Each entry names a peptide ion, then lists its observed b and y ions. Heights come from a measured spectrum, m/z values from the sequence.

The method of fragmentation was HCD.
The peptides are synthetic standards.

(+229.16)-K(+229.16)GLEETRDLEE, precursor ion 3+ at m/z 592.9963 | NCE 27
148.060 21 y1+
277.103 7 y2+
294.218 27 b1++
322.728 9 b2++
379.270 29 b3++
443.792 41 b4++
508.313 100 b5++
558.837 12 b6++
762.363 39 y6+
815.464 9 b10++
891.405 16 y7+
1020.448 12 y8+
1190.554 9 y10+

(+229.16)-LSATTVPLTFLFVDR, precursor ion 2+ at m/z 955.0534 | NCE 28
175.119 70 y1+
290.146 5 y2+
343.254 64 b1+
430.286 27 b2+
501.323 32 b3+
536.283 7 y4+
602.371 26 b4+
649.367 4 y5+
703.419 33 b5+
796.435 7 y6+
802.487 100 b6+
1012.624 6 b8+
1107.620 92 y9+
1113.672 4 b9+
1206.688 19 y10+
1260.740 6 b10+
1307.736 21 y11+
1408.783 19 y12+
1479.821 16 y13+
1566.853 37 y14+
1734.988 14 b14+

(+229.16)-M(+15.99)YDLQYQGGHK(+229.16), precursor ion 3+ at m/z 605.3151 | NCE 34
257.171 34 y2++
285.682 18 y3++
314.192 36 y4++
376.276 49 y1+
377.206 6 b1+
378.222 10 y5++
459.753 32 y6++
513.335 27 y2+
523.783 2 y7++
540.269 5 b2+
570.356 21 y3+
580.325 11 y8++
627.378 100 y4+
637.838 1 y9++
655.296 47 b3+
719.370 4 y10++
719.835 2 b10++
755.436 20 y5+
768.380 29 b4+
896.439 42 b5+
918.500 18 y6+
1059.502 8 b6+
1187.560 3 b7+
1301.603 1 b9+

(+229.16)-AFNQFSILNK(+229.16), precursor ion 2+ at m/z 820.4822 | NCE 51
301.207 100 b1+
376.276 18 y1+
448.276 39 b2+
490.319 12 y2+
562.319 40 b3+
603.403 6 y3+
690.377 26 b4+
716.487 1 y4+
837.446 7 b5+
924.478 4 b6+

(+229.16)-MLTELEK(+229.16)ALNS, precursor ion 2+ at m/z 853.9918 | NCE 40
220.093 3 y2+
361.211 100 b1+
474.295 44 b2+
575.342 24 b3+
652.388 34 b7++
687.907 24 b8++
704.385 49 b4+
744.449 10 b9++
761.472 15 y5+
801.470 9 b10++
817.469 23 b5+
890.514 7 y6+
946.512 27 b6+
1003.599 6 y7+
1132.641 4 y8+
1233.689 5 y9+
1303.770 2 b7+
1346.773 4 y10+

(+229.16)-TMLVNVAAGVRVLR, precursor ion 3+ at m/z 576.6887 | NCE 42
175.119 75 y1+
272.190 2 y4++
288.203 6 y2+
321.724 3 y5++
331.218 22 b1+
350.235 5 y6++
385.753 6 y7++
387.271 13 y3+
421.272 5 y8++
462.258 59 b2+
470.806 5 y9++
527.828 6 y10++
543.373 5 y4+
575.342 100 b3+
577.362 55 y11++
633.904 8 y12++
671.397 11 b11++
674.411 50 b4+
699.424 11 y13++
720.932 4 b12++
770.500 6 y7+
777.474 6 b13++
788.454 56 b5+
841.537 9 y8+
887.522 4 b6+
940.605 3 y9+
958.559 1 b7+
1054.648 7 y10+
1153.716 3 y11+